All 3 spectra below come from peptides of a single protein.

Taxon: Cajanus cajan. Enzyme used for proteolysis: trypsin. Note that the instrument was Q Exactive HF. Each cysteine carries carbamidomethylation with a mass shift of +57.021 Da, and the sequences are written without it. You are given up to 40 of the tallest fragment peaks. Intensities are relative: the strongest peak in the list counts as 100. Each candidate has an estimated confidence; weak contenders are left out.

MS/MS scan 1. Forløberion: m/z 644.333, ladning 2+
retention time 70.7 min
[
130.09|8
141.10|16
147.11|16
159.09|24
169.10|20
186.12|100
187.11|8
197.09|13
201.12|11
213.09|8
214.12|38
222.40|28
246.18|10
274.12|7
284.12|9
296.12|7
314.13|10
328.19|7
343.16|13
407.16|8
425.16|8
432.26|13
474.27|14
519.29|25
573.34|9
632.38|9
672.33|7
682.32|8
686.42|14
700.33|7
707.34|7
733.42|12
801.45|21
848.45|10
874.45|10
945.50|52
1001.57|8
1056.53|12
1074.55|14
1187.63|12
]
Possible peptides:
1. NVEPDTLSWVK [0.99]
Fragment ions:
[
130.09|8 y1-NH3
141.10|16 ?
147.11|16 y1
159.09|24 imm. W
169.10|20 ?
186.12|100 a2
187.11|8 ?
197.09|13 b2-NH3
201.12|11 internal-LS
213.09|8 internal-PD
214.12|38 b2
222.40|28 ?
246.18|10 y2
274.12|7 internal-SW
284.12|9 ?
296.12|7 internal-PDT-H2O
314.13|10 internal-PDT
328.19|7 ?
343.16|13 b3
407.16|8 ?
425.16|8 ?
432.26|13 y3
474.27|14 ?
519.29|25 y4
573.34|9 ?
632.38|9 y5
672.33|7 ?
682.32|8 ?
686.42|14 ?
700.33|7 internal-PDTLSW
707.34|7 ?
733.42|12 y6
801.45|21 ?
848.45|10 y7
874.45|10 ?
945.50|52 y8
1001.57|8 ?
1056.53|12 y9-H2O
1074.55|14 y9
1187.63|12 ?
]

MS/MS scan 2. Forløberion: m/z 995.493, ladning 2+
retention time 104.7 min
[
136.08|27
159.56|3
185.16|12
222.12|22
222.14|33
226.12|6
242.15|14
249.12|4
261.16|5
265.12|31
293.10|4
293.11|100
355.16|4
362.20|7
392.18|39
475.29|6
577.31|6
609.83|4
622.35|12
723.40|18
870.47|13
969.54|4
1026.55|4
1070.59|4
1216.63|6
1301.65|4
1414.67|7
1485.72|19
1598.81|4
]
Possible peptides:
1. YEVIANDDTVFTFLTNK [0.99]
Fragment ions:
[
136.08|27 imm. Y
159.56|3 ?
185.16|12 ?
222.12|22 ?
222.14|33 ?
226.12|6 ?
242.15|14 ?
249.12|4 internal-FT
261.16|5 y2
265.12|31 a2
293.10|4 ?
293.11|100 b2
355.16|4 ?
362.20|7 y3
392.18|39 b3
475.29|6 y4
577.31|6 ?
609.83|4 ?
622.35|12 y5
723.40|18 y6
870.47|13 y7
969.54|4 y8
1026.55|4 ?
1070.59|4 y9
1216.63|6 ?
1301.65|4 ?
1414.67|7 y12
1485.72|19 y13
1598.81|4 y14
]

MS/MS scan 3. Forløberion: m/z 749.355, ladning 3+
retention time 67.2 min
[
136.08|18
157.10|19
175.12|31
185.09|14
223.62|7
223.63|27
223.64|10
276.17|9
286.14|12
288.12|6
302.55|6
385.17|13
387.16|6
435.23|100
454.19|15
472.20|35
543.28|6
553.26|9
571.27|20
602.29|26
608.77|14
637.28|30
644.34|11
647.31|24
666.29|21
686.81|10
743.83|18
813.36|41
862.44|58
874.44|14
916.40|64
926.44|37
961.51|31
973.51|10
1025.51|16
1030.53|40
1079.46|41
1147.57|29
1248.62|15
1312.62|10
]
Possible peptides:
1. RDDSVVEDYHGVNIPDPYR [0.99]
Fragment ions:
[
136.08|18 imm. Y
157.10|19 internal-GV
175.12|31 y1
185.09|14 ?
223.62|7 ?
223.63|27 ?
223.64|10 ?
276.17|9 ?
286.14|12 ?
288.12|6 ?
302.55|6 ?
385.17|13 ?
387.16|6 b3
435.23|100 y3
454.19|15 ?
472.20|35 ?
543.28|6 ?
553.26|9 ?
571.27|20 ?
602.29|26 ?
608.77|14 b10++
637.28|30 b11++
644.34|11 ?
647.31|24 y5
666.29|21 ?
686.81|10 b12++
743.83|18 b13++
813.36|41 ?
862.44|58 ?
874.44|14 y7
916.40|64 b8
926.44|37 ?
961.51|31 ?
973.51|10 y8
1025.51|16 ?
1030.53|40 y9
1079.46|41 b9
1147.57|29 ?
1248.62|15 ?
1312.62|10 ?
]

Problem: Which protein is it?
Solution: Prolyl endopeptidase (KK1_019404, A0A151TCM7).

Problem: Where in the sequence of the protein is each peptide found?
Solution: RDDSVVEDYHGVNIPDPYR (18-36), NVEPDTLSWVK (169-179), YEVIANDDTVFTFLTNK (305-321).

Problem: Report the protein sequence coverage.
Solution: The peptides cover 47 of the 730 residues, i.e. 6%.